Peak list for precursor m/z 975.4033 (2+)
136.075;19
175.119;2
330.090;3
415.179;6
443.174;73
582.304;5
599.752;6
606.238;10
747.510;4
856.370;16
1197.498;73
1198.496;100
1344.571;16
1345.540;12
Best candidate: C[Pyro-carbamidomethyl]WLYFPEDNC[Carbamidomethyl]PFYR (fair)
Identified fragments:
136.075;19 imm Y
175.119;2 y1
330.090;3 b2
415.179;6 a3
443.174;73 b3
582.304;5 y4
599.752;6 unknown
606.238;10 b4
747.510;4 unknown
856.370;16 y6
1197.498;73 y9
1198.496;100 y9 iso1
1344.571;16 y10
1345.540;12 unknown

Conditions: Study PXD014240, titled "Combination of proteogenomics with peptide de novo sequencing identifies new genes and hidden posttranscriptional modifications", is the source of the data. Origin (species): Sordaria macrospora. Sample conditions: strain: R19027 (wild type); genotype: wild type; genome: PRJNA391581; material: mycelium; time: 7 days; medium: BMM liquid medium; method: trypsin digestion, pH 8. Digestion: trypsin.